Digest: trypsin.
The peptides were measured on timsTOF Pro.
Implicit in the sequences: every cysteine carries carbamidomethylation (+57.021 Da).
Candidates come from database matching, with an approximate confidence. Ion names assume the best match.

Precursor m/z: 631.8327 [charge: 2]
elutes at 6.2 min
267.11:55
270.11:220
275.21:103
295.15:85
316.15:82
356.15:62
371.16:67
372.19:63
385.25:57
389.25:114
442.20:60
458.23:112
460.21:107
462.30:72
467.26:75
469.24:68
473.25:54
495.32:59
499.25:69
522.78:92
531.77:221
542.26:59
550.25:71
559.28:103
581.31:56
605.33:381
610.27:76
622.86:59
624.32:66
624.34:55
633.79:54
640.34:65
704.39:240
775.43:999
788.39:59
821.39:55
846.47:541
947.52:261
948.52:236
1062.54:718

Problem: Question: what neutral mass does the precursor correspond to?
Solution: Take the m/z, subtract 1.00728, multiply what remains by 2, and you get 1261.651 Da.

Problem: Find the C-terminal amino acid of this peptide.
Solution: K (lysine).

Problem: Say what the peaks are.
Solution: y2 +KK (275.21), y3 +N (389.25), y5 +SE (605.33), y6 +V (704.39), y7 +A (775.43), y8 +A (846.47), y9 +T (947.52), y10 +D (1062.54), y10++ (531.77), y11++ +V (581.31), b3 +TVD (316.15), b6 +TAA (559.28), y10-H2O++ (522.78), b7-H2O (640.34), internal-ENK (372.19)

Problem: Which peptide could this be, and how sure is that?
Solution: TVDTAAVSENKK, firm

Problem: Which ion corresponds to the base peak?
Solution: The peak at m/z 775.43 is the ion y7, which here means the last 7 residues (AVSENKK), charge 1+.